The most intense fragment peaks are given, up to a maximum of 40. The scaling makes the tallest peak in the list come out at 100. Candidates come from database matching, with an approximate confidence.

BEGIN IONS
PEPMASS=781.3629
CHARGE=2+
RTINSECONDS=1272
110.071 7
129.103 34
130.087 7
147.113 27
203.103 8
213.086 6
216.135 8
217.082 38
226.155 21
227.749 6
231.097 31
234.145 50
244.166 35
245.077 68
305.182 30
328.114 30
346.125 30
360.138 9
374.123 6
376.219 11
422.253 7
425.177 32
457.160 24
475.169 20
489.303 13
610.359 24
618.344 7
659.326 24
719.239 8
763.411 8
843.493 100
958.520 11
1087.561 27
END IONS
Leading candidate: DETEEDPKELAASK
Assignment confidence: 99%
Alternative assignments: none found
Formula: C64H104N16O29
Calculated mass: 1560.7155 Da
Precursor error: -2.7 ppm
Share of listed intensity explained: 88%
Backbone bonds with an ion: 11 of 13
Organism: Paracoccus denitrificans
Observed mass: 1560.711 Da
Residues whose order the peaks leave open: D1-E2, P7-K8
Annotated peaks:
843.493 → y8
245.077 → b2
234.145 → y2
217.082 → a2
129.103 → y1-H2O
231.097 → ET internal
305.182 → y3
328.114 → b3-H2O
346.125 → b3
147.113 → y1
1087.561 → y10
659.326 → y12++
457.160 → b4-H2O
610.359 → PKELAA internal
226.155 → PK internal
475.169 → b4
489.303 → y5
376.219 → y4
958.520 → y9
360.138 → ETE internal
203.103 → ET-CO internal
216.135 → y2-H2O
719.239 → b6
618.344 → y6
130.087 → y1-NH3
422.253 → y8++
213.086 → DP internal

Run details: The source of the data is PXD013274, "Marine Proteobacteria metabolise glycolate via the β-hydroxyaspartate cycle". The sample originates from Paracoccus denitrificans PD1222. Sample conditions: strain: PD1222; material: cells; time: mid-exponential phase; extract: SDS lysate, tryptic peptides (SP3). Digestion protease: trypsin. Acquisition was done on Q Exactive.